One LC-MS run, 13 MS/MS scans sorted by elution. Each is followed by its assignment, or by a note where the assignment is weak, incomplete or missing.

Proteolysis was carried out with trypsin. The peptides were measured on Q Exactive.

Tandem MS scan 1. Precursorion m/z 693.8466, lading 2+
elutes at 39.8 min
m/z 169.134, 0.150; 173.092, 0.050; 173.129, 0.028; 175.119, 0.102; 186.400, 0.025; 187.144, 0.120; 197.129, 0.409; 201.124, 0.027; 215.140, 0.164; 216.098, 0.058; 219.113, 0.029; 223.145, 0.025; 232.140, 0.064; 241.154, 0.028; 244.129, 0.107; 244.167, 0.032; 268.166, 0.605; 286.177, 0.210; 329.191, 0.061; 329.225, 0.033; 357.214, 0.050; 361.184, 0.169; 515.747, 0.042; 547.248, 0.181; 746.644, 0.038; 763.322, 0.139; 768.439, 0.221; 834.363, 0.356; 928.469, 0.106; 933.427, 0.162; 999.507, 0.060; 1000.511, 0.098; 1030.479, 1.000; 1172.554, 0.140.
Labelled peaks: 173.092: int(TA), 175.119: y1, 187.144: a2, 197.129: b2-H2O, 215.140: b2, 232.140: y2, 244.129: int(TAA), 268.166: b3-H2O, 286.177: b3, 357.214: b4, 361.184: y3, 515.747: y10 2+, 547.248: y5, 763.322: y7, 834.363: y8, 933.427: y9, 1030.479: y10, 1172.554: y12
Sequence: ITAAPVATDADEGR
Reliability: 99%

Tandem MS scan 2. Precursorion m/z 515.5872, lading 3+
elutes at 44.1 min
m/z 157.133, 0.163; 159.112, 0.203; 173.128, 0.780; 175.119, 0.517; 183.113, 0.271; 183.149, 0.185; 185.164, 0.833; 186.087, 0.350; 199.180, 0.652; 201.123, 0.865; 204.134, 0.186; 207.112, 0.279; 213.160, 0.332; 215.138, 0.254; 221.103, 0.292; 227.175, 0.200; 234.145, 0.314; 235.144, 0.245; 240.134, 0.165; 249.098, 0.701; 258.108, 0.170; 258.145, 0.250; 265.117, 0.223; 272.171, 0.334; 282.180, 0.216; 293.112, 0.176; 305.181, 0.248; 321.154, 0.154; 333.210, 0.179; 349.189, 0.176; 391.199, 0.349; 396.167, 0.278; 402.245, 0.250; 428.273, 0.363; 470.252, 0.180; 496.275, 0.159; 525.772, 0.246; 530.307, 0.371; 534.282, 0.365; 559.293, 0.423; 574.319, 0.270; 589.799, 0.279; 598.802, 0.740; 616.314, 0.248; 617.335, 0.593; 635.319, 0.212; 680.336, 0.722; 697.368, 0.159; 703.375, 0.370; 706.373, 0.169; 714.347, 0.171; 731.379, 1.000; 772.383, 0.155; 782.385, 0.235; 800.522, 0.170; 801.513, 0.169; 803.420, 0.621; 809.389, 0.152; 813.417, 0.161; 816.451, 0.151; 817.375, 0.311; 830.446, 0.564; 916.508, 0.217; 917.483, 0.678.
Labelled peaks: 175.119: y1, 186.087: b3, 272.171: y2, 349.189: y6 2+, 428.273: y3, 470.252: y8 2+, 525.772: y9-NH3 2+, 534.282: y9 2+, 589.799: y10-H2O 2+, 598.802: y10 2+, 680.336: y11 2+, 697.368: y6, 809.389: y7-NH3
Sequence: GGAYEQLEGPDRPR
Reliability: 99%

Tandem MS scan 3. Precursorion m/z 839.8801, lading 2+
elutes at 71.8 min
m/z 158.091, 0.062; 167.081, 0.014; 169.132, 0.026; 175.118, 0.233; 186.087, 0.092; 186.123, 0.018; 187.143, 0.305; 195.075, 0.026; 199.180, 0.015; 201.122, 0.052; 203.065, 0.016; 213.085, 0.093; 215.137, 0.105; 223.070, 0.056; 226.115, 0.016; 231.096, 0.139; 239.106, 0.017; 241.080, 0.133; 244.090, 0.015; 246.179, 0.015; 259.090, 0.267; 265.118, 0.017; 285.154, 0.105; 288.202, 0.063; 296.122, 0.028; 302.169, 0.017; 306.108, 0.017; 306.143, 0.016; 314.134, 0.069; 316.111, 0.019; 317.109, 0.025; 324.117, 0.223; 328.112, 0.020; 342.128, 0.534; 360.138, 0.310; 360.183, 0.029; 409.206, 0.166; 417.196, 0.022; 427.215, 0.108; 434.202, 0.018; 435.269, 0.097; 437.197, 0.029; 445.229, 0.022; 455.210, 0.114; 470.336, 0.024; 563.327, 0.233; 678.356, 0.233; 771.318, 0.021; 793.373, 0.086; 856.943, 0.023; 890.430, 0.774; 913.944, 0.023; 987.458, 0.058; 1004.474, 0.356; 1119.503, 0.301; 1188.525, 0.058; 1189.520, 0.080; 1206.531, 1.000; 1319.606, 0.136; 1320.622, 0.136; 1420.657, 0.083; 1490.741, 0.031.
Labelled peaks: 158.091: y1-NH3, 175.118: y1, 187.143: int(TI-CO), 201.122: int(IS), 203.065: int(SD), 213.085: int(PD), 215.137: int(TI), 231.096: a2, 241.080: b2-H2O, 244.090: int(DQ), 259.090: b2, 288.202: y2, 302.169: int(TIS), 317.109: int(SDN), 328.112: int(PDD), 342.128: b3-H2O, 360.138: b3, 417.196: int(TISD), 435.269: y3, 455.210: b4-H2O, 563.327: y4, 678.356: y5, 771.318: b7-H2O, 793.373: y6, 890.430: y7, 1004.474: y8, 1119.503: y9, 1188.525: y10-H2O, 1189.520: y10-H2O M+1, 1206.531: y10, 1319.606: y11, 1420.657: y12
Sequence: EETISDNPDDQFLR
Reliability: 99%

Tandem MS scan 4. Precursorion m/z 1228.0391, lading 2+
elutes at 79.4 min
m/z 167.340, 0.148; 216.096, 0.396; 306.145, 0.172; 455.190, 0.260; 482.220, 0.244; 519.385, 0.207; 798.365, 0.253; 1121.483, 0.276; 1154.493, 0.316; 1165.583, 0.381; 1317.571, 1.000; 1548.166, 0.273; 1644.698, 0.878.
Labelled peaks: 216.096: b2, 482.220: y4, 798.365: y7, 1121.483: b10-NH3, 1154.493: y10, 1317.571: y11, 1644.698: y14
Sequence: SQFDGYINNVYNNQTTNGYDK
Reliability: 90%

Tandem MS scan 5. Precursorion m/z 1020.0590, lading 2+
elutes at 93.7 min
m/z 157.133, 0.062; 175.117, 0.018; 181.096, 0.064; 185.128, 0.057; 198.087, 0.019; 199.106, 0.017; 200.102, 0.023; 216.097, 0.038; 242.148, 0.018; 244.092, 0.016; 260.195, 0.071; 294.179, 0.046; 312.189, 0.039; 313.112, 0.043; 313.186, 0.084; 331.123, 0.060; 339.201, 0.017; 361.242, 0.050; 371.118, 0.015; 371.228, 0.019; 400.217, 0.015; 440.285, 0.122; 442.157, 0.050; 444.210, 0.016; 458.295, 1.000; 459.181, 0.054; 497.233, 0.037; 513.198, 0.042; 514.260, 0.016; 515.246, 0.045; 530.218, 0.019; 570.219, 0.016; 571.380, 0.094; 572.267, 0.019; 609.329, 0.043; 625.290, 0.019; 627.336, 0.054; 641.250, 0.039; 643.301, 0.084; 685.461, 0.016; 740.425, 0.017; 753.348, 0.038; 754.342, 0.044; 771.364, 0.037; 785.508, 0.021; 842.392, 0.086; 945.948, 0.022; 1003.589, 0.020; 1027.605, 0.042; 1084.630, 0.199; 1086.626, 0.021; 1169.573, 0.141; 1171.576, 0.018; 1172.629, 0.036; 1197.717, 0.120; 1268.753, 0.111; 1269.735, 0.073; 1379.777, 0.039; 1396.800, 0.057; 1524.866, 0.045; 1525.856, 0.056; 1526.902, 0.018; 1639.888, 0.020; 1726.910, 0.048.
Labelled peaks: 157.133: a2, 181.096: int(PT-H2O), 185.128: b2, 198.087: int(QS-H2O), 199.106: int(PT), 200.102: int(AQ), 216.097: int(QS), 242.148: int(LQ), 244.092: int(DGA), 260.195: y2, 294.179: int(IPT-H2O), 312.189: int(IPT), 313.112: int(QSD-H2O), 313.186: b3, 331.123: int(QSD), 361.242: y3, 400.217: b4, 440.285: y4-H2O, 444.210: int(LQSD), 458.295: y4, 497.233: b5-H2O, 515.246: b5, 571.380: y5, 572.267: b6, 625.290: b7-H2O, 643.301: b7, 753.348: b8-H2O, 754.342: b8-NH3, 771.364: b8, 785.508: y7, 842.392: b9, 1027.605: y10, 1084.630: y11, 1197.717: y12, 1268.753: y13, 1379.777: y14-NH3, 1396.800: y14, 1524.866: y16, 1525.856: y16 M+1, 1639.888: y17, 1726.910: y18
Sequence: ALQSDGAQALGGGQTLIPTLK
Reliability: 99%

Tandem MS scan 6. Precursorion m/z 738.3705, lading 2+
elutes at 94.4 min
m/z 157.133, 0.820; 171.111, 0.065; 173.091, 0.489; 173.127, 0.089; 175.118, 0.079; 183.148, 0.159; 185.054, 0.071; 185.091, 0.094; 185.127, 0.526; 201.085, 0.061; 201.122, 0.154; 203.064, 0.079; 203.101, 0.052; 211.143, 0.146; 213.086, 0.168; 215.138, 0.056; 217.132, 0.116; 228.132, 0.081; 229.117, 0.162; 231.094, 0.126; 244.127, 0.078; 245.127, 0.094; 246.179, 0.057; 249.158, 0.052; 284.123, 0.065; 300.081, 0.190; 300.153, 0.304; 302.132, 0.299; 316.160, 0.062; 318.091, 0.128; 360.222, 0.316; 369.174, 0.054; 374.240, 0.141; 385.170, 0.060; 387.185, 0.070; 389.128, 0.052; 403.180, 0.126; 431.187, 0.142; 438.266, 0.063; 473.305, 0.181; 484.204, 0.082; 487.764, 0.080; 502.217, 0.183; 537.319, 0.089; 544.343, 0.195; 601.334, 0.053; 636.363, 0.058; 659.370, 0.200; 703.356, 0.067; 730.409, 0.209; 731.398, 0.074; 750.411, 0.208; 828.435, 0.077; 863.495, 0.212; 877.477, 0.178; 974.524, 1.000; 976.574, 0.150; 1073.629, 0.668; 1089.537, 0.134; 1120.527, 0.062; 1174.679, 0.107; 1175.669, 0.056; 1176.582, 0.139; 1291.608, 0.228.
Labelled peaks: 157.133: a2, 171.111: int(IG), 185.054: int(DS-H2O), 185.091: int(DP-CO), 185.127: b2, 201.122: int(LD-CO), 203.064: int(DS), 213.086: int(DP), 217.132: int(PF-CO), 228.132: int(IGG), 229.117: int(LD), 245.127: int(PF), 246.179: y2, 300.081: int(DSD-H2O), 300.153: b3, 318.091: int(DSD), 360.222: y4, 369.174: b4-H2O, 387.185: b4, 431.187: int(DPFA), 473.305: y5, 484.204: b5-H2O, 487.764: y10 2+, 544.343: y6, 659.370: y7, 730.409: y8, 877.477: y9, 974.524: y10, 1176.582: y12, 1291.608: y13
Sequence: ALDSDPFADAIGGVK
Reliability: 99%

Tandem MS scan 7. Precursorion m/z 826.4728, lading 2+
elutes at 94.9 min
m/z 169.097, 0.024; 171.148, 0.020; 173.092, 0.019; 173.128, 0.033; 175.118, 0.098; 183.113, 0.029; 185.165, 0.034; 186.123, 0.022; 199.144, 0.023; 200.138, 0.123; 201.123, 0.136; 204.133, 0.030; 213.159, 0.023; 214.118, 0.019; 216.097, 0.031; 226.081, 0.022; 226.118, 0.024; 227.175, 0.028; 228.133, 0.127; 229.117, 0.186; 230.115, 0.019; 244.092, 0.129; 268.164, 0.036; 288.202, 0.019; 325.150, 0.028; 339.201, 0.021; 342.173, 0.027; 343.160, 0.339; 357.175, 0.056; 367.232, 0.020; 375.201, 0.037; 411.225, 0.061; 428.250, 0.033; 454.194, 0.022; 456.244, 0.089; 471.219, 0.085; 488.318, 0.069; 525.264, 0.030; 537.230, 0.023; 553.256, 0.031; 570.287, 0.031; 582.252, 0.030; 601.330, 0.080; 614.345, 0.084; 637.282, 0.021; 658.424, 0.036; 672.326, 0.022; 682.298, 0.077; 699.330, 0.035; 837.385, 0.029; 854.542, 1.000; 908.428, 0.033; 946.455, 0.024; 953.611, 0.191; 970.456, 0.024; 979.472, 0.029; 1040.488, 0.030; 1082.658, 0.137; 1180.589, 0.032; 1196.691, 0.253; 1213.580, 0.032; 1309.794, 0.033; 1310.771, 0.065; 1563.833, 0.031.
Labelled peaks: 175.118: y1, 185.165: int(VL-CO), 200.138: int(NL-CO), 201.123: a2, 213.159: int(VL), 216.097: int(EN-CO), 226.081: int(EN-H2O), 228.133: int(NL), 229.117: b2, 244.092: int(EN), 268.164: int(PVA), 288.202: y2, 325.150: b3-H2O, 342.173: int(NLN), 343.160: b3, 357.175: int(ENL), 367.232: int(VPVA), 428.250: a4, 456.244: b4, 471.219: int(ENLN), 488.318: y4, 553.256: b5-NH3, 570.287: b5, 658.424: y6, 682.298: b6-NH3, 699.330: b6, 854.542: y8, 953.611: y9, 1082.658: y10, 1196.691: y11
Sequence: VENLNEVPVAVTVLR
Reliability: 99%

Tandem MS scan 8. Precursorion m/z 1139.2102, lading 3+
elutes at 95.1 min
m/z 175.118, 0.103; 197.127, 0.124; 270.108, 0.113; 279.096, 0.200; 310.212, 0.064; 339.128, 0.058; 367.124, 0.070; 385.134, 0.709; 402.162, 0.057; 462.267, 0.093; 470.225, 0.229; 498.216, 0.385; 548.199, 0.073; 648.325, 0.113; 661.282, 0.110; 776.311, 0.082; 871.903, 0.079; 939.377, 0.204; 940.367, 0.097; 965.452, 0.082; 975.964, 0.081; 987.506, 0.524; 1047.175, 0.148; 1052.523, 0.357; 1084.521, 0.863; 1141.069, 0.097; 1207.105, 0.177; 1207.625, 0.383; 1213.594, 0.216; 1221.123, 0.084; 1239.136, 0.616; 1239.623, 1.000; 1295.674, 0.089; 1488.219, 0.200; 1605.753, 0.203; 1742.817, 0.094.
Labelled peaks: 175.118: y1, 197.127: int(PV), 270.108: int(PGD), 279.096: b2, 310.212: int(IPV), 385.134: int(PGDD), 462.267: y4, 498.216: int(PGDDI), 648.325: y6, 871.903: y16 2+, 939.377: b8, 987.506: y9, 1052.523: y21-CH4SO 2+, 1084.521: y21 2+, 1141.069: y22 2+, 1239.136: y24 2+, 1295.674: y25 2+, 1605.753: y15, 1742.817: y16
Sequence: YDYPGDDIPVIPGSALHAM[Oxidation]NGTQPEIGESSIR
Reliability: 90%

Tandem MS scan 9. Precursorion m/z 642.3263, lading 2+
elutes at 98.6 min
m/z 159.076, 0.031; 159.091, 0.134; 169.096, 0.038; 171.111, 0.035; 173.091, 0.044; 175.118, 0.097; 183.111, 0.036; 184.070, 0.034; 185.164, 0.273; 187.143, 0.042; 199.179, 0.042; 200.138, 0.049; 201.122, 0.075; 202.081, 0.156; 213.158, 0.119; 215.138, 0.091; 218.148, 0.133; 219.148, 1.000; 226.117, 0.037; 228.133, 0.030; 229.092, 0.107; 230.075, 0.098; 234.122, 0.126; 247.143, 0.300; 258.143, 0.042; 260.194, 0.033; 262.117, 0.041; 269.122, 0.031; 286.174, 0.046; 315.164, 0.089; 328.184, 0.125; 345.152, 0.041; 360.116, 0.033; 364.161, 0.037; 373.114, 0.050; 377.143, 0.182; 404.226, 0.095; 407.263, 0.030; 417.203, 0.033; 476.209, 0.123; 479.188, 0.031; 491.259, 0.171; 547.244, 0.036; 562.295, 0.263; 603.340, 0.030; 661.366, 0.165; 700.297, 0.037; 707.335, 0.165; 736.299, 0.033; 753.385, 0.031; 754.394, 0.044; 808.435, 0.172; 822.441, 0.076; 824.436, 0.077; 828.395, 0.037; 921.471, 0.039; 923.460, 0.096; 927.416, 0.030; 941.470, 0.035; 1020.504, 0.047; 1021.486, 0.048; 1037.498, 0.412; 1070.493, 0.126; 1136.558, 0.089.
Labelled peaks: 159.076: int(AS), 159.091: imm(W), 171.111: int(VA), 200.138: y2-H2O, 201.122: y2-NH3, 202.081: int(ND-CO), 218.148: y2, 219.148: a2, 230.075: int(ND), 247.143: b2, 258.143: int(VAS), 345.152: int(ASW), 377.143: int(NDF), 404.226: y3, 476.209: b4, 491.259: y4, 562.295: y5, 661.366: y6, 808.435: y7, 923.460: y8, 1037.498: y9, 1136.558: y10
Sequence: FVNDFVASWAK
Reliability: 99%

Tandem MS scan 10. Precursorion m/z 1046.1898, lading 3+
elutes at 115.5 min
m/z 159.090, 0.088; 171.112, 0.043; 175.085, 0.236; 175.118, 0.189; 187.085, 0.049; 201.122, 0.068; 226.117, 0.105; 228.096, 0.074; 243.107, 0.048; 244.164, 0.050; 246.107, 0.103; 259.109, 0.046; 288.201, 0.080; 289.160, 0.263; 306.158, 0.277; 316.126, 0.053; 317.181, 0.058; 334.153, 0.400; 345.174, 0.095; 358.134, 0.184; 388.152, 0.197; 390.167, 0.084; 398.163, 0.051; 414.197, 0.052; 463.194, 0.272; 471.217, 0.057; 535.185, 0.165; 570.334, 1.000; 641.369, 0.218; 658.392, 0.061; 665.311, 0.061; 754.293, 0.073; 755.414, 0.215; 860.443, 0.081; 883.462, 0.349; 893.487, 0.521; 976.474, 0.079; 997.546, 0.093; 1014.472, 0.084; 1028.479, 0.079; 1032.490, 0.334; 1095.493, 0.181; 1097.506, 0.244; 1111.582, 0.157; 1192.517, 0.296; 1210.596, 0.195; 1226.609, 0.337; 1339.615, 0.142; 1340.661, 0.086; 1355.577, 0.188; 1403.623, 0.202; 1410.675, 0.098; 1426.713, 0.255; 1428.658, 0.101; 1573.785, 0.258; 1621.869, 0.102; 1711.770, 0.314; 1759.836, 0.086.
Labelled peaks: 175.118: y1, 228.096: b3-H2O, 246.107: b3, 289.160: y2, 317.181: a4, 345.174: b4, 414.197: b5-H2O, 471.217: int(DIQN), 570.334: y5, 641.369: y6, 755.414: y7, 883.462: y8, 976.474: b11-H2O, 1111.582: y10, 1226.609: y11, 1426.713: y13, 1573.785: y14
Sequence: SSAVSTSVFGATGPQSVFSLDDIQNAPAINR
Reliability: 90%

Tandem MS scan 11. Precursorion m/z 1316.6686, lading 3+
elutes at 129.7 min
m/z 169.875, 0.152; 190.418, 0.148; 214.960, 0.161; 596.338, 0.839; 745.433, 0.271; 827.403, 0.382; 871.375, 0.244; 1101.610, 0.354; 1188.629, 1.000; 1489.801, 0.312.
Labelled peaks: 596.338: b6, 745.433: y7, 1101.610: y10, 1188.629: y11, 1489.801: y14
Sequence: IPVSQAPGDLAQQYNAYIDGEEVTSLSDLQSGDLIIK
Reliability: 60%

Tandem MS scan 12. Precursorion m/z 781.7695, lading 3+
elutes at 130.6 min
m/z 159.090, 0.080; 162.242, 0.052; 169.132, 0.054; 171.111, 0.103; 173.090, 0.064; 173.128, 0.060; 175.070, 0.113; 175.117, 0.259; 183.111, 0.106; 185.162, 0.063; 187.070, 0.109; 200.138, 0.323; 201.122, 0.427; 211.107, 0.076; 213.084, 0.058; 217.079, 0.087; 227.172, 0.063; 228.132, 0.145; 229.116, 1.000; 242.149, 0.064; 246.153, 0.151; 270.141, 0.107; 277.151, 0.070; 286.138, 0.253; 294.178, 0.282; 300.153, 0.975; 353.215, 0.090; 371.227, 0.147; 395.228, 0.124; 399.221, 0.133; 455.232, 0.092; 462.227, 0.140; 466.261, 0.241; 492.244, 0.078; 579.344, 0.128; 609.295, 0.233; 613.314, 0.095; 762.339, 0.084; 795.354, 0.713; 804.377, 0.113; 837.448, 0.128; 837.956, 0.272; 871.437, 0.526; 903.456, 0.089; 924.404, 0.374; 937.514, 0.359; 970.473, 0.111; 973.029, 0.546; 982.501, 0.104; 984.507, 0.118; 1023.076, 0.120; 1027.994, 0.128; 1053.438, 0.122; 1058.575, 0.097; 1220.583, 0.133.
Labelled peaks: 171.111: int(AV), 173.090: int(AT), 187.070: int(DA), 201.122: a2, 211.107: b2-H2O, 227.172: int(LL), 229.116: b2, 242.149: int(QL), 277.151: y2-NH3, 286.138: int(DAV), 294.178: y2, 300.153: b3, 371.227: a4, 395.228: y3, 399.221: b4, 466.261: y4, 579.344: y5, 837.448: y15 2+, 937.514: y17 2+, 973.029: y18 2+
Sequence: LDAVASLPTRDEALAQLLATFK
Reliability: 90%
Another precursor seems to contribute: AFVHWYVGEGM[Oxidation]EEGEFSEAR (3+, m/z 782.67): 175.117: y1, 246.153: y2, 455.232: b4, 462.227: y4, 609.295: y5, 795.354: y7, 804.377: b6, 1053.438: y9

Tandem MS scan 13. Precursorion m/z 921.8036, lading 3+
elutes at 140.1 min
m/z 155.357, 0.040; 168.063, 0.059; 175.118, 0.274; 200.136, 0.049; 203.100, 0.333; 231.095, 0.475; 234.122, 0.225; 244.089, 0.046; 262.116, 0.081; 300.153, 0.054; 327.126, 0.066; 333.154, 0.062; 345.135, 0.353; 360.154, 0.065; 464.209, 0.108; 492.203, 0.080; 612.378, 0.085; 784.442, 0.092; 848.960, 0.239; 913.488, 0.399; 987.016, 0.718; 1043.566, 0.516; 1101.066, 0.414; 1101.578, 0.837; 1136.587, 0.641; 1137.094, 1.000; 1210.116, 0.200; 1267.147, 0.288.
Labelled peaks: 175.118: y1, 203.100: a2, 231.095: b2, 234.122: int(NF-CO), 244.089: int(EN), 262.116: int(NF), 300.153: int(ADL), 327.126: b3-H2O, 333.154: int(NFA), 345.135: b3, 464.209: a4, 492.203: b4, 612.378: y6, 784.442: y14 2+, 848.960: y15 2+, 913.488: y16 2+, 987.016: y17 2+, 1043.566: y18 2+, 1101.066: y19 2+, 1136.587: y20 2+, 1137.094: y20 2+ M+1, 1210.116: y21 2+, 1267.147: y22 2+
Sequence: TENFADLFEESLQQIETRPGAIVR
Reliability: 90%